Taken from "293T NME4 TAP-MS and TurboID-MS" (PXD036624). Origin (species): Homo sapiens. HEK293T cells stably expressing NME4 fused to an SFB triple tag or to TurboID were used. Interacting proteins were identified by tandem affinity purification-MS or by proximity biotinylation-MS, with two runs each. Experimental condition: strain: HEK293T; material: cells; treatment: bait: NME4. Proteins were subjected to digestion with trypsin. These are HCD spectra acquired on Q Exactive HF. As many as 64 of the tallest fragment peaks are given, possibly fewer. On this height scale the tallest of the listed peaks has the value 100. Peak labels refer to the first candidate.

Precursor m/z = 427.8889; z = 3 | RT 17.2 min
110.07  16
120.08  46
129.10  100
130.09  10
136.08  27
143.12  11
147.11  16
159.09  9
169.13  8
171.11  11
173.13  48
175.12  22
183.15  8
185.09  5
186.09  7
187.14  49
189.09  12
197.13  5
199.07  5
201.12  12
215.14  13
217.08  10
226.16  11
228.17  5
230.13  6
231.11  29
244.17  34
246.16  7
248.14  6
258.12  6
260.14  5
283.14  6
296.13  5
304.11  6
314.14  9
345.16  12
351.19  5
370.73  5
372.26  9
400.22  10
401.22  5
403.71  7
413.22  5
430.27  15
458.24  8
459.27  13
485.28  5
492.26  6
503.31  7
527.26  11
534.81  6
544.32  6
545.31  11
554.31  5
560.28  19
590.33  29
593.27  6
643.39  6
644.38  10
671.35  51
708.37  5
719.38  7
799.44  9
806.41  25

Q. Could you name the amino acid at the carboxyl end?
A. K, lysine.

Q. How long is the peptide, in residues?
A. 11 residues in total.

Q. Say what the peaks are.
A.
m/z 147.11: y1
m/z 244.17: y2
m/z 372.26: y3
m/z 590.33: y5
m/z 719.38: y6
m/z 806.41: y7
m/z 403.71: y7^2+
m/z 129.10: y1-18
m/z 130.09: y1-17
m/z 226.16: y2-18
m/z 351.19: y6-18^2+
m/z 258.12: b2-18
m/z 345.16: b3-18
m/z 458.24: b4-18
m/z 248.14: a2
m/z 304.11: internal SES
m/z 120.08: F immonium

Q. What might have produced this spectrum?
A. QFSISESMKPK
Confidence: 99%

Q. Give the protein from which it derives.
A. Succinate dehydrogenase assembly factor 3, mitochondrial (SDHAF3, Q9NRP4), residues 114 to 124.